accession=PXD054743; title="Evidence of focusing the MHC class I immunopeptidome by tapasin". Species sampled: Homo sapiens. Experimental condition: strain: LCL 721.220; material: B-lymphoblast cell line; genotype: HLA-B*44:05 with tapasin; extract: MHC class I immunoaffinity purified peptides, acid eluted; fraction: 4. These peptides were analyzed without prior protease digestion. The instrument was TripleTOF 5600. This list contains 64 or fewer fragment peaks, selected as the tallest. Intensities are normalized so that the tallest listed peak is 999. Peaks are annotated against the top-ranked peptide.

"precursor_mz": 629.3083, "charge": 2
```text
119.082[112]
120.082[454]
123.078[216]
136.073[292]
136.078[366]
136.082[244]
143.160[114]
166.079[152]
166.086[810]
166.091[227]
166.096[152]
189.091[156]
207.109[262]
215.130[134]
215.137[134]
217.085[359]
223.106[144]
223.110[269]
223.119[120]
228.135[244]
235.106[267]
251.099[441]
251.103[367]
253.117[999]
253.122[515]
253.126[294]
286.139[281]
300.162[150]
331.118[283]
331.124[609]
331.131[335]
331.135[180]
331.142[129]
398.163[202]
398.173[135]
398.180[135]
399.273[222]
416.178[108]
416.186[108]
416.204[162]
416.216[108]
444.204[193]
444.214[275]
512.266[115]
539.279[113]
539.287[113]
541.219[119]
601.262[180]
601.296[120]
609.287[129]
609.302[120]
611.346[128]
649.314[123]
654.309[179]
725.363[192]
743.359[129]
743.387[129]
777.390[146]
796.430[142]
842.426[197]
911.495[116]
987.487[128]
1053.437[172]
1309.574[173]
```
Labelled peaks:
166.086  y1+
253.117  y2+
416.178  y3+
217.085  b2+
331.124  b3+
444.204  b4+
743.359  b7+
842.426  b8+
235.106  y2-H2O+
398.173  y3-H2O+
539.279  b5-H2O+
654.309  b6-H2O+
987.487  b9-H2O+
416.216  a4+
286.139  int DAV
120.082  imm. F
136.078  imm. Y
Matches:
1. SENLLDAVYSF [near certain]
Mods: none; Matched intensity: 38%; Protein match: FAST kinase domain-containing protein 2, mitochondrial (FASTKD2, Q9NYY8); Protein positions: 495-505; Organism: Homo sapiens; Observed mass: 1256.602 Da